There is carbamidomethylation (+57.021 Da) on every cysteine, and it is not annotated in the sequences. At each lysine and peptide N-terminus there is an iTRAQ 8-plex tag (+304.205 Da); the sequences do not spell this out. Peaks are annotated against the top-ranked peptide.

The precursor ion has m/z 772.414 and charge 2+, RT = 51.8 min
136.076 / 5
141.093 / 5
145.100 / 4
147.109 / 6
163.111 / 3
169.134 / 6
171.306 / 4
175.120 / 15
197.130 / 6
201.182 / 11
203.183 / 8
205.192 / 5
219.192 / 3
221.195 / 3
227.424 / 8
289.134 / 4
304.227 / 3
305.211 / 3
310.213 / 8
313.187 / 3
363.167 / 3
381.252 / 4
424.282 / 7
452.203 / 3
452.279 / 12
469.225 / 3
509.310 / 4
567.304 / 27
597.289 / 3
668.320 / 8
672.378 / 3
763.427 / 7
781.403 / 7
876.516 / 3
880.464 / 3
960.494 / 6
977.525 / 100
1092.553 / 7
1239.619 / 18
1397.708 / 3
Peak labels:
imm(Y): 136.076
internal-PV-CO: 169.134
y(1): 175.120
internal-PV: 197.130
y(2)-NH3: 289.134
tag ion: 305.211
internal-PVL: 310.213
internal-LAQ: 313.187
internal-AQY: 363.167
internal-PVLA: 381.252
a(1): 424.282
y(3)-NH3: 452.203
b(1): 452.279
y(3): 469.225
internal-PVLAQ: 509.310
b(2): 567.304
y(4): 597.289
y(5): 668.320
b(4): 763.427
y(6): 781.403
b(5): 876.516
y(7): 880.464
y(8)-NH3: 960.494
y(8): 977.525
y(9): 1092.553
Possible identities:
#1 FDPVLAQYMR (secure, 99%)
Modified residues: only the fixed ones
Molecular formula: C64[13C]7H110N17[15N]O18S
Calculated monoisotopic mass: 1542.8171 Da
Bond coverage: 8 of 9
Measured neutral mass: 1542.813 Da
Residues the ladder does not order: Y8-M9

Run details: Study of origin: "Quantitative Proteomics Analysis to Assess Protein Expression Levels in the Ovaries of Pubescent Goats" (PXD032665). Taxonomy: Capra hircus. Sample details: strain: Anhui white goat; material: ovary; itraq mix: prepubertal and pubertal ovaries. Protease used: trypsin. Recorded on Q Exactive HF.